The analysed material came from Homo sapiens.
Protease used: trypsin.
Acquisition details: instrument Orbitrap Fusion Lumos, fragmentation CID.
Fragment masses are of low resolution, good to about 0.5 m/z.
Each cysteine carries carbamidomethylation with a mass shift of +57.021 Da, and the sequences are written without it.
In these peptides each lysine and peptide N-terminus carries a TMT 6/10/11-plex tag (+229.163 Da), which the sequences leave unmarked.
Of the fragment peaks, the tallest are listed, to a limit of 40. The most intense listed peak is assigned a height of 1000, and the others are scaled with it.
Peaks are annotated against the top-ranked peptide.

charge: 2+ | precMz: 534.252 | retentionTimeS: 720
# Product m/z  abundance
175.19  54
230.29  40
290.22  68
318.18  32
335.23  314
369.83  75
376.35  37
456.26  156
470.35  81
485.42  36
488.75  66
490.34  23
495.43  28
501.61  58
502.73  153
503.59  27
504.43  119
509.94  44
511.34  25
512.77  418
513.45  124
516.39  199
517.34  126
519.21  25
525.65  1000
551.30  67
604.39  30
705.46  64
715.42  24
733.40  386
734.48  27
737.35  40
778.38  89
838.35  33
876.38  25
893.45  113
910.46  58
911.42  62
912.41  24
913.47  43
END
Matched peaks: 175.19 (y1), 335.23 (y2), 551.30 (y4), 737.35 (y6), 517.34 (b3), 604.39 (b4), 733.40 (b5), 893.45 (b6), 318.18 (y2-NH3), 715.42 (b5-H2O), 705.46 (a5), 525.65 (precursor-H2O^2+), 734.48 (b5 isotope)
Rank 1: TGESECR, 0.99
Mods: only the fixed ones
Formula: C38[13C]4H71N12[15N]O17S
Calculated monoisotopic mass: 1066.4916 Da
Bonds covered: 5 of 6
Protein: Rho guanine nucleotide exchange factor 3 (ARHGEF3, Q9NR81)
Position in protein: 305-311
Organism: Homo sapiens
Measured neutral mass: 1066.489 Da